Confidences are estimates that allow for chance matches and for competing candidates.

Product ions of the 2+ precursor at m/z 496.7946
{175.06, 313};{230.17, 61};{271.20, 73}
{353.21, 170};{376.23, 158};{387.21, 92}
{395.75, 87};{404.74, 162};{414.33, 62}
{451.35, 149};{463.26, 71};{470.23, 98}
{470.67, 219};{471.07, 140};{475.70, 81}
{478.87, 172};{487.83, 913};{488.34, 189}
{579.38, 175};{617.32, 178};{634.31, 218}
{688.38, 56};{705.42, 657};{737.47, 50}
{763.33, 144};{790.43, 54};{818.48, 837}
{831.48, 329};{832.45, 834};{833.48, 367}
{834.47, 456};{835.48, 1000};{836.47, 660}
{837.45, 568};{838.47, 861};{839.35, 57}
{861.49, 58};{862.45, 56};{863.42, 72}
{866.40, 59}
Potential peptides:
1. [TMTpro]-ASGNAIR: 0.99
Chemical formula: C35[13C]7H74N12[15N]2O13
Calculated monoisotopic mass: 991.5735 Da
Error: +1.1 ppm
Bonds covered: 5 of 6
Organism: Streptomyces formicae
Observed mass: 991.575 Da
Annotation: 175.06 (y1+), 271.20 (y2-NH3+), 376.23 (b1+), 463.26 (b2+), 487.83 (parent-H2O++), 617.32 (y6+), 634.31 (b4+), 688.38 (b5-NH3+), 705.42 (b5+), 790.43 (a6+), 818.48 (b6+)

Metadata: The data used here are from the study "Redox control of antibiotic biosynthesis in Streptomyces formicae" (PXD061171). Source species: Streptomyces formicae. The sample: material: whole-cell biomass; medium: SFM agar; time: 5 days growth. Proteins were subjected to digestion with trypsin. MS instrument: Orbitrap Eclipse | fragmentation: CID. The fragment scans are low resolution (about ±0.5 m/z).